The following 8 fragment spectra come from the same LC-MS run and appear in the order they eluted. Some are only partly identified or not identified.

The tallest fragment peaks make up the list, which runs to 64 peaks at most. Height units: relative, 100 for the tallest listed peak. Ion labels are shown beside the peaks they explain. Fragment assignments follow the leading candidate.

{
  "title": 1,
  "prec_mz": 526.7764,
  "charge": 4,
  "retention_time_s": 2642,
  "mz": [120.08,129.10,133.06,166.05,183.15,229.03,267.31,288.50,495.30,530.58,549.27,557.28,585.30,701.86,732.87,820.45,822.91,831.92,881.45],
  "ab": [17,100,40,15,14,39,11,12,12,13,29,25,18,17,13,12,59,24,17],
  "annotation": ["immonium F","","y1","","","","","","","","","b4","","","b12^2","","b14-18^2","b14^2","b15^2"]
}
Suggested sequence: KWQNVHFHRSGSPTVPIN
Posterior probability: 0.90

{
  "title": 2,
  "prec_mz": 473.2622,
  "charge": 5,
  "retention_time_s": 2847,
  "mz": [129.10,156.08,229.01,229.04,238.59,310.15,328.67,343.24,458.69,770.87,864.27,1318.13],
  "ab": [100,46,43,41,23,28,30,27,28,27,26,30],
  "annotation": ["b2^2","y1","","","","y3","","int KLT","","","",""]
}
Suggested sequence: KKLTEIINTQHENVKYLPGH
Posterior probability: 0.60

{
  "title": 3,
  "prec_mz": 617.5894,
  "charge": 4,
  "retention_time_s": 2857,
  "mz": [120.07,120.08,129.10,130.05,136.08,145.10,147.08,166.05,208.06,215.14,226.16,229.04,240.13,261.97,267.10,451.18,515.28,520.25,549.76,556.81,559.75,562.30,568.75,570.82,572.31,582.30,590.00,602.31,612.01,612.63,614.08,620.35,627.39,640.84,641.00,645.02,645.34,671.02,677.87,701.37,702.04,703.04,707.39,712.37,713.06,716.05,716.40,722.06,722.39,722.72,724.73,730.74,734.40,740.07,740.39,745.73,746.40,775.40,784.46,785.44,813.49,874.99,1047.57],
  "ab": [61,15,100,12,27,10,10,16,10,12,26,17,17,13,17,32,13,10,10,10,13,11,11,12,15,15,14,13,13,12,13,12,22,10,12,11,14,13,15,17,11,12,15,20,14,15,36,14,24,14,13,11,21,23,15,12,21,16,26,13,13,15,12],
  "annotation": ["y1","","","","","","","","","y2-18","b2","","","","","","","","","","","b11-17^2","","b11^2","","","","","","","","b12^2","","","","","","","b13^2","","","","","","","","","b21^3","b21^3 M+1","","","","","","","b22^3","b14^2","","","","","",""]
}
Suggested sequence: KPHVNVGTIGHVDHGKTTLTAAIT
Posterior probability: 0.90

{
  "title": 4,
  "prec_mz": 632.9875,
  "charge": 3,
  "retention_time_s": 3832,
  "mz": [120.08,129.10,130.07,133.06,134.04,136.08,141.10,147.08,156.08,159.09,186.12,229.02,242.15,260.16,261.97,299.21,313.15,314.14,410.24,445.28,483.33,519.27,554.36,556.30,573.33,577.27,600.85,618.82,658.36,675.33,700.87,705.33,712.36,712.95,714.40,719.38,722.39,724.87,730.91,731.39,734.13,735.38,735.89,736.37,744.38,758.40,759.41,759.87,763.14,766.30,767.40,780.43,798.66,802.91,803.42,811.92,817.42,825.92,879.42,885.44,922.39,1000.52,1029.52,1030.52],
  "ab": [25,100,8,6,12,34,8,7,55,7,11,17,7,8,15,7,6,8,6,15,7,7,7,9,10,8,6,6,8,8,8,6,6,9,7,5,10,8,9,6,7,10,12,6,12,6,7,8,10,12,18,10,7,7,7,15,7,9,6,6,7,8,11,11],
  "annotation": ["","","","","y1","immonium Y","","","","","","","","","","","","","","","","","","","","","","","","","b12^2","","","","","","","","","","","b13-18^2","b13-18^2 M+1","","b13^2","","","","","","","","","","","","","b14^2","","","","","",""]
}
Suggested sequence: KVTM[+15.9949]QNLNDRLASYLD
Posterior probability: 0.75

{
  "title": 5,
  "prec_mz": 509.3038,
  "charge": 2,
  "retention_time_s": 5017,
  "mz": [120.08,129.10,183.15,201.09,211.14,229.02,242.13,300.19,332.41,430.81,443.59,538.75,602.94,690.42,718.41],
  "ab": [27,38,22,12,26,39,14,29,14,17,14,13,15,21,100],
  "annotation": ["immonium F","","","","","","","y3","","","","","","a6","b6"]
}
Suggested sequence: KLFSELPLA
Posterior probability: 0.60

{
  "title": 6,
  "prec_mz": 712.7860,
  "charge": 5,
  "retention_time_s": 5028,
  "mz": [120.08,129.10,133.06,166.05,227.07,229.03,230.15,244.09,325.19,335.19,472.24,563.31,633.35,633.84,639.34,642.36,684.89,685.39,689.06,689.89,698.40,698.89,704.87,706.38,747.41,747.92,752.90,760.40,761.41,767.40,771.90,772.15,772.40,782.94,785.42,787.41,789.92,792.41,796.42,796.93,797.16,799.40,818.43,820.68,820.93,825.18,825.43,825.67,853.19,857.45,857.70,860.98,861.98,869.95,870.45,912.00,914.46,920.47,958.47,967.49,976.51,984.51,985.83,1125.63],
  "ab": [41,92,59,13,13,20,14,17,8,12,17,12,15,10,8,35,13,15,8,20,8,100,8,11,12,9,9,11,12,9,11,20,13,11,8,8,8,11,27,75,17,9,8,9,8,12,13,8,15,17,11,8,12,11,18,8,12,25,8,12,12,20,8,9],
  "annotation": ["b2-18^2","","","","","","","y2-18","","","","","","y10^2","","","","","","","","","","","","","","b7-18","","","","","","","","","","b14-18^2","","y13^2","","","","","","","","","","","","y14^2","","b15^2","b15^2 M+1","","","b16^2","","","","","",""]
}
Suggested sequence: KQTSGYIVYGLFMLHTKIVNRKTTIYEIQD
Posterior probability: 0.60

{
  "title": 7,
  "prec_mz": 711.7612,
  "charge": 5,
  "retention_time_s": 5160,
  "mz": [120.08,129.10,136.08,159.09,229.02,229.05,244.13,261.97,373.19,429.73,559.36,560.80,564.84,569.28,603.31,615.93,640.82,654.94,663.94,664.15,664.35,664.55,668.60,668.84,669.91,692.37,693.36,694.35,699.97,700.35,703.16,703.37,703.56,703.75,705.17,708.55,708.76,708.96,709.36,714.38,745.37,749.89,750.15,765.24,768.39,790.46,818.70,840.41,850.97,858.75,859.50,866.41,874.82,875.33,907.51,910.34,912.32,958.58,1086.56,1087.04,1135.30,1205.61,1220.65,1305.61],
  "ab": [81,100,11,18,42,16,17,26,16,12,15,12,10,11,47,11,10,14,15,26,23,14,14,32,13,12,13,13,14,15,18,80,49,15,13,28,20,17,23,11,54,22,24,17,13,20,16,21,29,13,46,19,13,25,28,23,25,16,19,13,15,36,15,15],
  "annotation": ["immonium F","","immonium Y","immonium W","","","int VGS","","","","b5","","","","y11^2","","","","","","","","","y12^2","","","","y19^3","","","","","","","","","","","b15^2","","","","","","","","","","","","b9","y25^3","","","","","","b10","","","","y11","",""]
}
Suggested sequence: KGILFVGSGVSGGEEGARYGPSLMPGGNKEAWPHI
Posterior probability: 0.60

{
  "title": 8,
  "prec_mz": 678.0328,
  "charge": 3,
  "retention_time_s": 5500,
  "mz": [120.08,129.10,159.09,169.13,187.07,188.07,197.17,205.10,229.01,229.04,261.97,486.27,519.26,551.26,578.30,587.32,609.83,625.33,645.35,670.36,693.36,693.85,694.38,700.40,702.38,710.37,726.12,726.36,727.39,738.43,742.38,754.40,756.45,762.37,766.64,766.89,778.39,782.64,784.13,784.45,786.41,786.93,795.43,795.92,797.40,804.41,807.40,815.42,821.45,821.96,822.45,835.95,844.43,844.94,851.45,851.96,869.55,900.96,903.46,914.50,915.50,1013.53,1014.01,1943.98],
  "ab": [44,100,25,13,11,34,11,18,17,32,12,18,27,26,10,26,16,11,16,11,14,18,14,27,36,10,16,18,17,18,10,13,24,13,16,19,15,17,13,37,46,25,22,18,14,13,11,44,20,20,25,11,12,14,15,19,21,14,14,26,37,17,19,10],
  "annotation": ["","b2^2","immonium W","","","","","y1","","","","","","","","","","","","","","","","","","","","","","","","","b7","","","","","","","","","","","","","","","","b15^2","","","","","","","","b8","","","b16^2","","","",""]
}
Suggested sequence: KKGDILTLLNSTNKDWW
Posterior probability: 0.90

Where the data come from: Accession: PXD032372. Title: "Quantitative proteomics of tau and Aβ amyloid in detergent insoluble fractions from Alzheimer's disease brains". The sample analysed here came from Homo sapiens. Sample conditions: material: frontal cortex; clinical group: Alzheimer's disease. Proteins were cut into peptides with Lys-N. The peptide ions were fragmented by HCD; the mass spectrometer was Orbitrap Eclipse.